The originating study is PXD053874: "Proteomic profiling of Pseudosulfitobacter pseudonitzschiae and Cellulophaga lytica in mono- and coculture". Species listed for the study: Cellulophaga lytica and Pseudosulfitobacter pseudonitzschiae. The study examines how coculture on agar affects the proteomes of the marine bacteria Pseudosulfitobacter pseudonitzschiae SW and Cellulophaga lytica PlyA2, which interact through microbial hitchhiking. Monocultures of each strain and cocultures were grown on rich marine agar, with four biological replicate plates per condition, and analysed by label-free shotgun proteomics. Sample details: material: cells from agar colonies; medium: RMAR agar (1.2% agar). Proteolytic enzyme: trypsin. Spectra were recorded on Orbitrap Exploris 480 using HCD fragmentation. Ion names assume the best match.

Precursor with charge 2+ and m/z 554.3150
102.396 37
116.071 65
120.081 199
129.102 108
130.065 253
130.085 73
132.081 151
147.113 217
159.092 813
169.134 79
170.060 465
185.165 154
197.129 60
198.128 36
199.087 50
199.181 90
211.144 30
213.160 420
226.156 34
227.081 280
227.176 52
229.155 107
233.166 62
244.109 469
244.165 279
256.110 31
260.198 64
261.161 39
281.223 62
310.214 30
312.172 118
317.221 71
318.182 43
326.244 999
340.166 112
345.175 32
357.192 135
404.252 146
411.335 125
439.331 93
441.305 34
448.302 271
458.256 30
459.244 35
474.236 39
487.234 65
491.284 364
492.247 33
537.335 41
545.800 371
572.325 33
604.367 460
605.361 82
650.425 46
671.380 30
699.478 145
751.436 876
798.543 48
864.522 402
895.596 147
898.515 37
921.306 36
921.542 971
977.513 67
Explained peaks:
mz,ion
921.542,y9
751.436,y7
159.092,immonium W
244.109,b2
604.367,y6
864.522,y8
545.800,p-NH3++
491.284,y5
147.113,y1
120.081,immonium F
404.252,y4
357.192,b3
129.102,y1-H2O
130.085,y1-NH3
317.221,y3
260.198,y2
233.166,int. LF-CO
318.182,int. GLF
261.161,int. LF
345.175,int. ISSG
Likeliest peptide: WGLFISSGIK
Posterior probability: 99%
Molecular formula: C54H82N12O13
Theoretical neutral mass: 1106.6124 Da
Precursor mass error: +2.7 ppm
Intensity explained: 52%
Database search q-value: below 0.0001
Protein's organism: Cellulophaga lytica
Stretches of unproven order: none